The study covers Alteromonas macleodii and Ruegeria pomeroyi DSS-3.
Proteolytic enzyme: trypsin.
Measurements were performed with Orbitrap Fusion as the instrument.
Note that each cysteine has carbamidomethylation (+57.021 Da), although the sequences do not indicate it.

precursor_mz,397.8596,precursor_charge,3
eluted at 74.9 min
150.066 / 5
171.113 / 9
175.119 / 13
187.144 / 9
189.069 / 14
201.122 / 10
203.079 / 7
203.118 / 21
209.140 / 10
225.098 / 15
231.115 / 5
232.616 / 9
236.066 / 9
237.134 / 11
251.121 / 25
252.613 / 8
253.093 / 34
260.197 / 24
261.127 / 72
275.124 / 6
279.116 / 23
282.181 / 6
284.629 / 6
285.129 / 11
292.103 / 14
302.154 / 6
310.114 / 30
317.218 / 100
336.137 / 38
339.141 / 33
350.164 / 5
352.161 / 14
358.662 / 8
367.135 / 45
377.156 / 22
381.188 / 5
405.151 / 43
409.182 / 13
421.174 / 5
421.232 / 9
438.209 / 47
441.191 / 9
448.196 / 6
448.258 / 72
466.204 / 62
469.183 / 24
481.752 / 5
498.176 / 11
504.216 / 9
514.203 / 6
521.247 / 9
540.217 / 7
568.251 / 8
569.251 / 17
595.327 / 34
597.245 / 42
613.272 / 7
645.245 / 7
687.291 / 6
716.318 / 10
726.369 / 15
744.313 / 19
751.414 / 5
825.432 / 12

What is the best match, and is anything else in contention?
GGDHVMFMGIK, probability 0.99

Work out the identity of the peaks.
[(260.197, "y2"), (317.218, "y3"), (448.258, "y4"), (595.327, "y5"), (726.369, "y6"), (825.432, "y7"), (481.752, "y8^2+"), (367.135, "b4"), (466.204, "b5"), (597.245, "b6"), (744.313, "b7"), (448.196, "b5-18"), (339.141, "a4"), (438.209, "a5"), (569.251, "a6"), (716.318, "a7"), (302.154, "internal MGI"), (310.114, "internal GDH"), (336.137, "internal FMG"), (352.161, "internal DHV"), (409.182, "internal GDHV")]

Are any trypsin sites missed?
No missed sites.

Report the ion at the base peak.
The ion y3 gives the peak at m/z 317.218; it corresponds to the last 3 residues (GIK), charge 1+.